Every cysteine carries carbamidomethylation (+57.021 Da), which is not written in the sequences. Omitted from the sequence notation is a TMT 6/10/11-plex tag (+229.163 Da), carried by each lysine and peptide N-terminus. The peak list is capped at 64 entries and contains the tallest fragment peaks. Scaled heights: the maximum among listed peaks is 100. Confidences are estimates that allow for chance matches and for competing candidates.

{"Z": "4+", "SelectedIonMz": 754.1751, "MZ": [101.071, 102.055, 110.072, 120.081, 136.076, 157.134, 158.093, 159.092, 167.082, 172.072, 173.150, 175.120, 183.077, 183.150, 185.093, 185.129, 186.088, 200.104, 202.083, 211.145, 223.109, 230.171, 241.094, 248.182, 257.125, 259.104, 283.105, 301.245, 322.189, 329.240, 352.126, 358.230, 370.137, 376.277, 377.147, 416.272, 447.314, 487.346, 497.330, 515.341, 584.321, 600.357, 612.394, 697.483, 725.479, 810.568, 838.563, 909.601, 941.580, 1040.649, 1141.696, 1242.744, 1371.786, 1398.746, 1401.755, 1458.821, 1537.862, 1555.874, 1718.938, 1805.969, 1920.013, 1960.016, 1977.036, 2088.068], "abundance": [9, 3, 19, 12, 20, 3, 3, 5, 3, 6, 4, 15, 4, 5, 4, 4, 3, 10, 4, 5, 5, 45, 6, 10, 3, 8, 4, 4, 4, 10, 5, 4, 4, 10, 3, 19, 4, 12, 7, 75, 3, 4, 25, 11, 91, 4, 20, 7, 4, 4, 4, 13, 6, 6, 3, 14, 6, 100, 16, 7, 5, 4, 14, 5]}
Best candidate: VSVPLIAQGNSYPSETTVKYVFR
Match confidence: 0.99
PTMs: only the fixed ones
Calculated mass: 3012.6690 Da
Precursor error: +0.8 ppm
Share of listed intensity explained: 88%
Backbone bonds with an ion: 21 of 22
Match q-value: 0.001
Neutral mass: 3012.671 Da
Order not fixed by the main ion series: Y20-V21
Identified fragments: 101.071 Q immonium, 102.055 E immonium, 120.081 F immonium, 136.076 Y immonium, 157.134 int(IA-CO), 158.093 y1-NH3+, 167.082 int(PS-H2O), 172.072 int(GN), 175.120 y1+, 183.150 int(PL-CO), 185.093 int(PS), 185.129 int(IA), 186.088 int(QG), 200.104 int(AQ), 202.083 int(NS), 211.145 int(PL), 230.171 intact tag, 241.094 int(GNS-H2O), 257.125 int(AQG), 259.104 int(GNS), 301.245 a1+, 322.189 y2+, 329.240 b1+, 416.272 b2+, 487.346 a3+, 497.330 b3-H2O+, 515.341 b3+, 584.321 y4+, 612.394 b4+, 697.483 a5+, 725.479 b5+, 810.568 a6+, 838.563 b6+, 909.601 b7+, 941.580 y5+, 1040.649 y6+, 1141.696 y7+, 1242.744 y8+, 1371.786 y9+, 1458.821 b12+, 1537.862 b13-H2O+, 1555.874 b13+, 1718.938 y12+, 1805.969 y13+, 1920.013 y14+, 1960.016 y15-NH3+, 1977.036 y15+, 2088.068 y16-NH3+

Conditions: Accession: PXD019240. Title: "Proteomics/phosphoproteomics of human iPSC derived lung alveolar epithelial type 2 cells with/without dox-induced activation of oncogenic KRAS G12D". The analysed material came from Homo sapiens. Recorded for this sample: strain: iPSC line with NKX2-1 GFP and SFTPC tdTomato reporters; material: iPSC-derived alveolar epithelial type 2 cells; genotype: doxycycline-inducible KRAS G12D in AAVS1; extract: whole proteome; tmt mix: doxycycline vs vehicle. Cleavage enzyme: trypsin. The instrument was Q Exactive HF-X. Fragment m/z values are singly charged equivalents where a charge could be assigned, and as recorded otherwise.